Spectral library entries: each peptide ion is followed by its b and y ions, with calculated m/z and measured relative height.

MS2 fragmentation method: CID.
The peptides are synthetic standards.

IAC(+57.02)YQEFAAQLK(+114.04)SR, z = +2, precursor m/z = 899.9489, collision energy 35
[262.151 6] "y2"
[345.159 10] "b3"
[504.289 48] "y3"
[508.222 4] "b4"
[582.312 2] "y9^2"
[617.373 67] "y4"
[636.281 9] "b5"
[646.341 1] "y10^2"
[727.873 11] "y11^2"
[745.432 72] "y5"
[765.324 15] "b6"
[769.377 4] "b12^2"
[807.888 51] "y12^2"
[816.469 100] "y6"
[843.407 26] "y13^2"
[887.506 67] "y7"
[912.392 8] "b7"
[983.429 26] "b8"
[1034.574 74] "y8"
[1054.466 23] "b9"
[1163.617 58] "y9"
[1182.525 20] "b10"
[1291.675 29] "y10"
[1295.609 24] "b11"
[1454.739 15] "y11"
[1537.747 16] "b12"
[1614.769 1] "y12"
[1624.779 5] "b13"

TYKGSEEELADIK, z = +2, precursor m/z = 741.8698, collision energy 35
[260.197 25] "y2"
[265.118 3] "b2"
[375.224 6] "y3"
[393.213 2] "b3"
[446.261 5] "y4"
[450.235 5] "b4"
[519.243 2] "b9^2"
[537.267 3] "b5"
[554.761 1] "b10^2"
[559.345 9] "y5"
[609.814 100] "y11^2"
[612.275 3] "b11^2"
[666.309 6] "b6"
[668.817 1] "b12^2"
[688.388 8] "y6"
[691.346 9] "y12^2"
[795.352 4] "b7"
[817.430 11] "y7"
[924.395 6] "b8"
[946.473 9] "y8"
[1033.505 15] "y9"
[1037.479 5] "b9"
[1090.526 93] "y10"
[1108.516 7] "b10"
[1218.621 14] "y11"
[1223.543 63] "b11"
[1336.627 11] "b12"

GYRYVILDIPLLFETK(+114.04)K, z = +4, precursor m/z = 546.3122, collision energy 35
[245.653 1] "y3^2"
[320.166 10] "b5^2"
[363.882 13] "y8^3"
[377.193 31] "b3"
[383.708 8] "y5^2"
[389.251 1] "y2"
[401.576 2] "y9^3"
[433.250 27] "b7^2"
[440.250 3] "y6^2"
[477.613 35] "y11^3"
[490.298 8] "y3"
[490.764 21] "b8^2"
[496.792 2] "y7^2"
[515.308 27] "y12^3"
[540.257 2] "b4"
[595.832 1] "b10^2"
[601.861 14] "y9^2"
[602.685 4] "y14^3"
[619.341 7] "y4"
[639.325 24] "b5"
[652.374 6] "b11^2"
[654.719 1] "y15^3"
[659.374 47] "y10^2"
[708.916 8] "b12^2"
[715.916 100] "y11^2"
[752.409 22] "b6"
[766.409 13] "y5"
[772.458 13] "y12^2"
[782.450 1] "b13^2"
[865.493 2] "b7"
[879.493 11] "y6"
[980.520 6] "b8"
[981.575 2] "y15^2"
[1089.630 2] "y8"
[1093.604 2] "b9"

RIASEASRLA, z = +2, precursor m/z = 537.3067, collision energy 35
[203.139 5] "y2"
[270.192 3] "b2"
[314.674 1] "b6^2"
[341.230 6] "b3"
[358.190 3] "b7^2"
[359.240 3] "y3"
[428.262 10] "b4"
[436.241 100] "b8^2"
[446.272 7] "y4"
[459.256 1] "y9^2"
[492.783 27] "b9^2"
[517.309 36] "y5"
[557.304 32] "b5"
[628.341 21] "b6"
[646.352 4] "y6"
[715.373 13] "b7"
[733.384 11] "y7"
[804.421 20] "y8"
[917.505 23] "y9"

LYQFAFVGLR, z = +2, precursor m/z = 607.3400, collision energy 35
[175.119 2] "y1"
[277.155 23] "b2"
[288.203 12] "y2"
[345.224 60] "y3"
[405.213 36] "b3"
[444.293 35] "y4"
[469.266 56] "y8^2"
[550.798 14] "y9^2"
[552.282 22] "b4"
[591.361 63] "y5"
[623.319 25] "b5"
[662.398 49] "y6"
[770.387 21] "b6"
[809.467 100] "y7"
[869.456 41] "b7"
[926.477 16] "b8"
[937.525 80] "y8"
[1039.561 13] "b9"
[1100.589 2] "y9"

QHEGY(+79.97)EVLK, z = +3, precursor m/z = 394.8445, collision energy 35
[147.113 65] "y1"
[180.136 9] "y3^2"
[198.087 3] "b3^2"
[226.598 13] "b4^2"
[244.658 10] "y4^2"
[260.197 100] "y2"
[266.125 13] "b2"
[348.113 35] "b5^2"
[359.265 90] "y3"
[366.172 17] "y5^2"
[412.634 16] "b6^2"
[452.189 9] "b4"
[459.204 4] "y7^2"
[462.168 24] "b7^2"
[488.308 83] "y4"
[518.710 8] "b8^2"
[527.734 44] "y8^2"
[731.338 10] "y5"
[788.359 10] "y6"
[824.261 10] "b6"
[917.402 5] "y7"
[923.329 7] "b7"

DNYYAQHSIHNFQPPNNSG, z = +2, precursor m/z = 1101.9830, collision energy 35
[488.210 5] "y5"
[585.263 93] "y6"
[713.321 3] "y7"
[755.299 1] "b6"
[809.855 2] "b13^2"
[824.385 1] "y15^2"
[858.382 2] "b14^2"
[860.390 2] "y8"
[892.358 5] "b7"
[905.916 2] "y16^2"
[963.930 6] "b16^2"
[974.433 4] "y9"
[979.390 4] "b8"
[987.448 3] "y17^2"
[1020.951 5] "b17^2"
[1044.470 22] "y18^2"
[1064.467 19] "b18^2"
[1092.474 7] "b9"
[1111.492 4] "y10"
[1224.576 2] "y11"
[1229.533 10] "b10"
[1311.608 5] "y12"
[1343.576 6] "b11"
[1448.667 4] "y13"
[1490.645 13] "b12"
[1576.725 1] "y14"
[1618.703 100] "b13"
[1647.762 1] "y15"
[1715.756 2] "b14"

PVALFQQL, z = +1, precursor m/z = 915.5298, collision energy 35
[260.160 1] "y2"
[268.166 7] "b3"
[381.250 18] "b4"
[388.219 8] "y3"
[528.318 37] "b5"
[535.287 17] "y4"
[648.372 16] "y5"
[656.377 71] "b6"
[719.409 18] "y6"
[784.435 100] "b7"

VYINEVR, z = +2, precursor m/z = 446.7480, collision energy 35
[175.119 2] "y1"
[263.139 44] "b2"
[274.187 7] "y2"
[315.682 3] "y5^2"
[376.223 9] "b3"
[397.214 5] "y6^2"
[403.230 5] "y3"
[490.266 1] "b4"
[517.273 28] "y4"
[619.309 3] "b5"
[630.357 100] "y5"
[718.377 2] "b6"
[793.420 7] "y6"

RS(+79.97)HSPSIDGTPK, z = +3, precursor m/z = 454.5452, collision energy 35
[147.113 4] "y1"
[173.110 3] "y3^2"
[201.621 3] "y4^2"
[231.086 2] "b3^2"
[244.166 10] "y2"
[259.134 2] "y5^2"
[274.602 10] "b4^2"
[315.676 4] "y6^2"
[323.129 6] "b5^2"
[324.107 4] "b2"
[345.213 9] "y3"
[359.193 7] "y7^2"
[366.645 11] "b6^2"
[402.235 14] "y4"
[407.719 100] "y8^2"
[423.187 20] "b7^2"
[461.166 2] "b3"
[480.700 10] "b8^2"
[509.211 2] "b9^2"
[517.262 21] "y5"
[519.764 5] "y10^2"
[548.198 14] "b4"
[559.735 13] "b10^2"
[603.264 4] "y11^2"
[608.261 6] "b11^2"
[630.346 12] "y6"
[717.378 10] "y7"
[732.282 2] "b6"
[814.430 11] "y8"

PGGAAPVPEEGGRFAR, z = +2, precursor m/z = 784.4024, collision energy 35
[283.140 26] "b4"
[354.177 63] "b5"
[393.224 15] "y3"
[451.230 17] "b6"
[509.757 24] "y9^2"
[549.326 7] "y4"
[550.298 52] "b7"
[559.291 6] "y10^2"
[588.294 2] "b13^2"
[606.347 6] "y5"
[607.817 93] "y11^2"
[643.336 44] "y12^2"
[647.351 13] "b8"
[661.828 4] "b14^2"
[663.369 78] "y6"
[678.855 22] "y13^2"
[697.347 9] "b15^2"
[707.365 35] "y14^2"
[735.876 22] "y15^2"
[776.394 33] "b9"
[792.411 35] "y7"
[905.436 41] "b10"
[921.454 4] "y8"
[1018.506 100] "y9"
[1019.479 31] "b12"
[1117.575 7] "y10"
[1175.580 11] "b13"
[1214.628 63] "y11"
[1285.665 6] "y12"
[1322.649 6] "b14"
[1393.686 43] "b15"

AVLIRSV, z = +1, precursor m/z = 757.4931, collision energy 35
[284.197 40] "b3"
[361.219 8] "y3"
[397.281 13] "b4"
[474.303 8] "y4"
[553.382 100] "b5"
[587.388 8] "y5"
[640.414 42] "b6"